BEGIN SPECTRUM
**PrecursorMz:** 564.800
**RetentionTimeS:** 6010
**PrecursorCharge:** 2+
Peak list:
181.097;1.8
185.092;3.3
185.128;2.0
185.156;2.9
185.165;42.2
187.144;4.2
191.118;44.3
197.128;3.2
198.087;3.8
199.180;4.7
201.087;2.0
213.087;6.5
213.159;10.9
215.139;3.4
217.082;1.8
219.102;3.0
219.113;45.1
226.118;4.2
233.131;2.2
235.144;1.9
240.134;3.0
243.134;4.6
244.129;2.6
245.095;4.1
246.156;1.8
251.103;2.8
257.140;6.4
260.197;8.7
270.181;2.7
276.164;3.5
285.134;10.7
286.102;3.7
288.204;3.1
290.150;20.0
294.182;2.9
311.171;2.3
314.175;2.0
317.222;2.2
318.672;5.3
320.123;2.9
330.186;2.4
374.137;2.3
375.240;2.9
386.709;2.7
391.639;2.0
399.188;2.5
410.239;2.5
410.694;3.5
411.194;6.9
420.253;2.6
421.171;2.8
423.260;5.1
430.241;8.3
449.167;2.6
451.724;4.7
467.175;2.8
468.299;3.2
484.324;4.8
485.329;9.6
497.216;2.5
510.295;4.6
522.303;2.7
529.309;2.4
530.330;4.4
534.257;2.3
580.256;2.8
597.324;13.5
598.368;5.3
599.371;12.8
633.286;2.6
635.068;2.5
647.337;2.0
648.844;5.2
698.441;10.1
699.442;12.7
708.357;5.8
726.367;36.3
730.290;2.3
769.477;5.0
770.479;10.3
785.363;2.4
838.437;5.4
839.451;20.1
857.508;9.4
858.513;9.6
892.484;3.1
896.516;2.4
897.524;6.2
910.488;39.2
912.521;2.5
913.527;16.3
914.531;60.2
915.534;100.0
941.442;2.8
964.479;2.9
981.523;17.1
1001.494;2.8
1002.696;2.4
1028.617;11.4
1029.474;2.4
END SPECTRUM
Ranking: {"FAAIESSYLK": "99%"}
Elemental formula: C53H81N11O16 | Explained intensity: 32% | From protein: Iron(III) ABC transporter, periplasmic iron-binding protein (CT0410, Q8KFB7) | Protein's organism: Chlorobaculum tepidum
Annotated peaks: a2 (191.118); b2 (219.113); y2 (260.197); b3 (290.150); y3 (423.260); int ESSY (467.175); y4 (510.295); y5 (597.324); y6-H2O (708.357); y6 (726.367); y7 (839.451); y8-H2O (892.484); y8 (910.488); b9-H2O (964.479); y9 (981.523)

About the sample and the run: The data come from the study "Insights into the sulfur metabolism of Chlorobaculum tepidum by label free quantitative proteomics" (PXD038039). This one is from Chlorobaculum tepidum TLS. Recorded for this sample: material: whole cell lysate; time: 20 hours post incubation. Proteins were subjected to digestion with trypsin. Ion dissociation was performed by HCD.